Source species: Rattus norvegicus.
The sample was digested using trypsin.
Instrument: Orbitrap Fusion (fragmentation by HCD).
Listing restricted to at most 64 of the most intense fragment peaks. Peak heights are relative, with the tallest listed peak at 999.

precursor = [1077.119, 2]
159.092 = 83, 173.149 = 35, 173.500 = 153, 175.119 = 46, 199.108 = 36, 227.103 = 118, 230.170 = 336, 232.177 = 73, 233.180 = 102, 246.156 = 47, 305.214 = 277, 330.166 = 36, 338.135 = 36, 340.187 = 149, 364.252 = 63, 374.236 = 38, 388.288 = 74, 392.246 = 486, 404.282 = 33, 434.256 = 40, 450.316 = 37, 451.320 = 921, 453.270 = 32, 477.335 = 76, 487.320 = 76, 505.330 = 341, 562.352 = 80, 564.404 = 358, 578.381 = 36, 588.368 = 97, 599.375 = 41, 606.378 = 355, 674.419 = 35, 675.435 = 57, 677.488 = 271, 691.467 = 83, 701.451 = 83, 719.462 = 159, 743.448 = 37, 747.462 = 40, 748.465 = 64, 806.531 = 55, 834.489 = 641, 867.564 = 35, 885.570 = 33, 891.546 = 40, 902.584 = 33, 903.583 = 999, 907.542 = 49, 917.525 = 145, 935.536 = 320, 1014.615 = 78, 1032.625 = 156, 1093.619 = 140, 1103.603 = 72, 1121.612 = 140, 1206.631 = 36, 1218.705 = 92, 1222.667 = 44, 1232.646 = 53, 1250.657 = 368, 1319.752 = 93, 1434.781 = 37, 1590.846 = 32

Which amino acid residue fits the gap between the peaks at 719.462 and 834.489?
Delta = 115.027; match: aspartate (D) (residue mass 115.027).

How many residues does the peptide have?
The peptide has 13 residues.

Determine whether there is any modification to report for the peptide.
Yes. Modification(s): a TMTpro tag on the N-terminus and a TMTpro tag on K13.

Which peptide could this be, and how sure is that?
#1 (+304.21)-SLTLDTWEPELLK(+304.21) [99%]

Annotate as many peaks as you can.
* 159.09 = imm W
* 199.11 = EP-CO internal
* 227.10 = EP internal
* 305.21 = tag ion
* 330.17 = TLD internal
* 340.19 = PEL internal
* 364.25 = a1
* 392.25 = b1
* 451.32 = y1
* 453.27 = PELL internal
* 477.34 = a2
* 487.32 = b2-H2O
* 505.33 = b2
* 564.40 = y2
* 578.38 = a3
* 588.37 = b3-H2O
* 606.38 = b3
* 677.49 = y3
* 691.47 = a4
* 701.45 = b4-H2O
* 719.46 = b4
* 806.53 = y4
* 834.49 = b5
* 885.57 = y5-H2O
* 903.58 = y5
* 907.54 = a6
* 917.53 = b6-H2O
* 935.54 = b6
* 1014.62 = y6-H2O
* 1032.63 = y6
* 1093.62 = a7
* 1103.60 = b7-H2O
* 1121.61 = b7
* 1218.71 = y7
* 1222.67 = a8
* 1232.65 = b8-H2O
* 1250.66 = b8
* 1319.75 = y8
* 1434.78 = y9